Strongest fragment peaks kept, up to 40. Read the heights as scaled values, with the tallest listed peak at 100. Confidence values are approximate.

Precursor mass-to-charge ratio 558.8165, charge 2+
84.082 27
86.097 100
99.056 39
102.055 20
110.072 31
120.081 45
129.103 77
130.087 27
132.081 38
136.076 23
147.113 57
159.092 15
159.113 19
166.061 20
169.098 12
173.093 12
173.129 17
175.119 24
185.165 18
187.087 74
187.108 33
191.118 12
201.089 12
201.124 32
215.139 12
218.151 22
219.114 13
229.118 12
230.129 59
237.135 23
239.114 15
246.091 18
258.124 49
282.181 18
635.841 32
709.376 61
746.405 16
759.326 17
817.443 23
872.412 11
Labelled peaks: 84.082 K-NH3 immonium; 86.097 L/I immonium; 102.055 E immonium; 129.103 y1-H2O+; 130.087 y1-NH3+; 147.113 y1+; 159.113 a2+; 169.098 b2-H2O+; 187.108 b2+; 282.181 b3-H2O+; 746.405 y7+; 817.443 y8+
Shortlist: {"VSLANGVTVEK": "good, 90%"}
Mods: none
Elemental formula: C48H85N13O17
Precursor error: -0.2 ppm
Matched intensity: 36%
Bonds covered: 4 of 10
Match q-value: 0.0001
Protein: HTH La-type RNA-binding domain-containing protein (Esi_0260_0032, D7FTW6)
Protein's organism: Ectocarpus siliculosus
Precursor neutral mass: 1115.618 Da
Residues the ladder does not order: V1-S2, N5-E10

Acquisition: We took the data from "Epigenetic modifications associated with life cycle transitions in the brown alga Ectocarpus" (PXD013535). The sample comes from Ectocarpus siliculosus. The sample: strain: Ec32; material: histones from isolated nuclei; extract: acid-extracted histones, SDS-PAGE gel band, protease digest. The peptides come from proteins digested with trypsin. Instrument = Q Exactive HF-X; fragmentation = HCD.